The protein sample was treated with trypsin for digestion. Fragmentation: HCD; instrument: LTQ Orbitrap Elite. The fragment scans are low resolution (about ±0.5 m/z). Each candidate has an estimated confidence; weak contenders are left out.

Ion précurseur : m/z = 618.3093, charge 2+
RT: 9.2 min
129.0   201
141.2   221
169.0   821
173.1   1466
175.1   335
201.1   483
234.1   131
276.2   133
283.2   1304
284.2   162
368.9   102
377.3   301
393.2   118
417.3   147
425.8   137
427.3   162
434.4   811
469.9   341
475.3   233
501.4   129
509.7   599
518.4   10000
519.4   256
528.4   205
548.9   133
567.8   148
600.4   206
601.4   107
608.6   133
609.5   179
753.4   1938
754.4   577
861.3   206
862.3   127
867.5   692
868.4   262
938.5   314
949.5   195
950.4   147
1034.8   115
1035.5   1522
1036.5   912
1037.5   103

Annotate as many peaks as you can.
ion	m/z
y1	175.1
y3	427.3
y4	528.4
y6	753.4
y6++	377.3
y7	867.5
y7++	434.4
y8	938.5
y8++	469.9
y9	1035.5
y9++	518.4
b2	201.1
a2	173.1
y6 M+1	754.4
y7 M+1	868.4
y9 M+1	1036.5

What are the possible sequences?
TVPANPQTHDR
Reliability: very strong, 99%
Not ruled out: none in contention

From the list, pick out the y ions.
y1, y3, y4, y6, y7, y8 and y9.

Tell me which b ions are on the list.
b2.

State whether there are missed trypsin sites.
No missed cleavages.